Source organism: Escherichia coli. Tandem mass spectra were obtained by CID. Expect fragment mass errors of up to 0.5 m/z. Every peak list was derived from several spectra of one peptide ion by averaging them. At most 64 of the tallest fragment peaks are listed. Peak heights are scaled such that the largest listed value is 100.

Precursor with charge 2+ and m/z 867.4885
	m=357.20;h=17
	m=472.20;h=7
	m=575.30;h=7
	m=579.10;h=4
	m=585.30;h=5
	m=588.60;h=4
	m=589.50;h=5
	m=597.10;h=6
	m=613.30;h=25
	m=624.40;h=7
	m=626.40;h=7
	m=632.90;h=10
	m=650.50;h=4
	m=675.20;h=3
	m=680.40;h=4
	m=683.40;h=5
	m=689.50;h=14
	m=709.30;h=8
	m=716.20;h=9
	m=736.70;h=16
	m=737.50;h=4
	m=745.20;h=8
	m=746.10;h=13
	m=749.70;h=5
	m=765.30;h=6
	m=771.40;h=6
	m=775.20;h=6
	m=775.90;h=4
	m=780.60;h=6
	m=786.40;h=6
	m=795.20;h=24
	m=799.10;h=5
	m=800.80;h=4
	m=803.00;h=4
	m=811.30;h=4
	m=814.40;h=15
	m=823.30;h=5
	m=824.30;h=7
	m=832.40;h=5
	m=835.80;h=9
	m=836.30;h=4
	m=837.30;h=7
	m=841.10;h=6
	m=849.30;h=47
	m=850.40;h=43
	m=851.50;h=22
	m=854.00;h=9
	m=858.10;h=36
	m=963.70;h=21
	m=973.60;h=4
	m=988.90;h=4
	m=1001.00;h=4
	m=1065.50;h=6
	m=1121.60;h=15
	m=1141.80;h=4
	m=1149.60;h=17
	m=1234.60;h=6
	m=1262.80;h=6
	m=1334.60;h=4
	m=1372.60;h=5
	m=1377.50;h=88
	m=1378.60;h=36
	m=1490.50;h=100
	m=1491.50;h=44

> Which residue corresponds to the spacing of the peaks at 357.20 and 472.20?
For a gap of 115.00, the match is aspartate (D), with residue mass 115.03.

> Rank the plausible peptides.
IAQSGRPGPVWIDIPK
ID confidence: 0.99
Other contenders: nothing close

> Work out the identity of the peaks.
357.20 (y3), 472.20 (y4), 613.30 (b6), 689.50 (b13++), 746.10 (b14++), 771.40 (y6), 858.10 (prec-H2O++), 963.70 (b10), 1121.60 (y10), 1149.60 (b11), 1262.80 (b12), 1377.50 (b13), 1378.60 (b13 iso1)

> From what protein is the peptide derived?
Acetolactate synthase isozyme 1 large subunit (ilvB, P08142), residues 157 to 172.